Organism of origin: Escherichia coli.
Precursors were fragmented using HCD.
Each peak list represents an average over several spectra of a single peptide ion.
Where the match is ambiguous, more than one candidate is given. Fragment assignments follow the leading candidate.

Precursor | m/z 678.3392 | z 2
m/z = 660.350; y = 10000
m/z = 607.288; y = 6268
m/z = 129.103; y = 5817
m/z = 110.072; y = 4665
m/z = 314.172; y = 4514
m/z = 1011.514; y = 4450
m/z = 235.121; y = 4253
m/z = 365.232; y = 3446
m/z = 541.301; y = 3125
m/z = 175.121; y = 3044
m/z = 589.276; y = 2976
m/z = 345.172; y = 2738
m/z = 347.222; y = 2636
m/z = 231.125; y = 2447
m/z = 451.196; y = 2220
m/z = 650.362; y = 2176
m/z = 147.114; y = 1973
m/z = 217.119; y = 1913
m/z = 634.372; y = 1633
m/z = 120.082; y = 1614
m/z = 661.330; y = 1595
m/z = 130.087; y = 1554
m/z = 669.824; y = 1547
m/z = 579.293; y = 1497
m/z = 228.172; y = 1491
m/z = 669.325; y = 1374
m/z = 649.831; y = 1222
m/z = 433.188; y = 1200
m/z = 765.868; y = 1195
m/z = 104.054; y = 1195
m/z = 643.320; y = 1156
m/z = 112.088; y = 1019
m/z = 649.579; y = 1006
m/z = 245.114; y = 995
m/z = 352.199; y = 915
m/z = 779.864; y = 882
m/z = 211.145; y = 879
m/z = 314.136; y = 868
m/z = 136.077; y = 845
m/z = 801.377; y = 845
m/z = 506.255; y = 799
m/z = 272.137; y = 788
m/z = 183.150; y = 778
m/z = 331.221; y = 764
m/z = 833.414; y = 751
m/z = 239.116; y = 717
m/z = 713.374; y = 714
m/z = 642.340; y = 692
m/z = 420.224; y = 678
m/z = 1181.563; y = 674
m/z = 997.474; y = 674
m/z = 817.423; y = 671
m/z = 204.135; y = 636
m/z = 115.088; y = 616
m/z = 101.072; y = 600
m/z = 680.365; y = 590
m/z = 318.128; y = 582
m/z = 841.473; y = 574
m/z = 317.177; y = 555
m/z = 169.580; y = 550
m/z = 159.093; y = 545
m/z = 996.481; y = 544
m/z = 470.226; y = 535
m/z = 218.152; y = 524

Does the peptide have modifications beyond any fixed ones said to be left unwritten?
The answer is no.

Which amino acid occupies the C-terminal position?
Arginine (R)

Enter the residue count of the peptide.
It contains 11 residues.

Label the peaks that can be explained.
- imm. Q, 101.072
- imm. M, 104.054
- imm. R-NH3, 112.088
- imm. F, 120.082
- imm. Y, 136.077
- y1, 175.121
- a3, 317.177
- b3, 345.172
- y8++, 506.255
- parent-NH3++, 669.824
- y6, 801.377
- b7, 833.414
- b8, 996.481
- b8 isotope, 997.474
- y8, 1011.514
- b10, 1181.563

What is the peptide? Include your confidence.
#1 MGRPLMFYGQR (0.99)

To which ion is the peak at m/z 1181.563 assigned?
At m/z 1181.563 the ion is b10, which denotes the first 10 residues (MGRPLMFYGQ), charge 1+.

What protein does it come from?
Hydrogenase-1 small chain (hyaA, P69739), residues 220 to 230.